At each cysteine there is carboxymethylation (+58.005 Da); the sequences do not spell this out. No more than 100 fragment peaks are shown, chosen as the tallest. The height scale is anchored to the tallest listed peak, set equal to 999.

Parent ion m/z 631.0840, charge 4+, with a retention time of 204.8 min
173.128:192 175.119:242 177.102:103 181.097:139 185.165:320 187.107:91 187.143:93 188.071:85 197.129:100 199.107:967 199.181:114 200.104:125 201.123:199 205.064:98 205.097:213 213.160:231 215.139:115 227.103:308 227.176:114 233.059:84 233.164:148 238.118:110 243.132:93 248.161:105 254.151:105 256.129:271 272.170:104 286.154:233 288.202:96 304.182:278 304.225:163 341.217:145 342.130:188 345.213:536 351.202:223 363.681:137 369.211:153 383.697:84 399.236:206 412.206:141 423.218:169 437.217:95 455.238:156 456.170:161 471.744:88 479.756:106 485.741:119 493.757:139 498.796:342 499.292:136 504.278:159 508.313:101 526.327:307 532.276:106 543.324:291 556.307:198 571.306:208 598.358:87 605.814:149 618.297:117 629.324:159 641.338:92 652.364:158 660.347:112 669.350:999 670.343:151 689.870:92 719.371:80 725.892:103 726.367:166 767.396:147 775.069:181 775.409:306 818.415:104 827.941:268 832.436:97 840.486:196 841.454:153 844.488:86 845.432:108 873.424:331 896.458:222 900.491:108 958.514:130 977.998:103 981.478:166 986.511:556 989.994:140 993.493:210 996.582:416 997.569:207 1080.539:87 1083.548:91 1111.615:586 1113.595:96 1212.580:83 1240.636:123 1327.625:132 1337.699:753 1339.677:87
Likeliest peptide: TPPASLYHGFLPEN[Deamidated]GVLRPEPTK - 98%
Molecular formula: C116H177N29O34 | Theoretical neutral mass: 2520.3013 Da | Error: +2.2 ppm | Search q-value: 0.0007 | Protein: Synaptopodin (SYNPO, A0A8I3X673) | Organism: Callithrix jacchus
Peak annotations: 248.161 y2 | 345.213 y3 | 571.306 y5 | 286.154 y5 2+ | 840.486 y7 | 996.582 y9 | 498.796 y9 2+ | 1111.615 y10 | 556.307 y10 2+ | 1240.636 y11 | 1337.699 y12 | 669.350 y12 2+ | 725.892 y13 2+ | 827.941 y15 2+ | 896.458 y16 2+ | 977.998 y17 2+ | 1113.595 y20 2+ | 775.069 y21 3+ | 605.814 y22 4+ | 199.107 b2 | 641.338 b12 2+ | 726.367 b20 3+ | 660.347 y12-H2O 2+ | 181.097 b2-H2O | 1080.539 b20-NH3 2+ | 238.118 internal PAS-H2O | 256.129 internal PAS | 342.130 internal PEN[Deamidated] | 369.211 internal PASL | 455.238 internal HGFL | 532.276 internal PASLY | 629.324 internal PPASLY | 775.409 y21 3+ isotope

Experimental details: Organisms in this study: Callithrix jacchus and Mus musculus. Sample details: health: normal; time: adult; extract: postsynaptic density fraction. Protease for the digest: trypsin. Mass spectrometer: Q Exactive HF-X. Fragmentation method: HCD.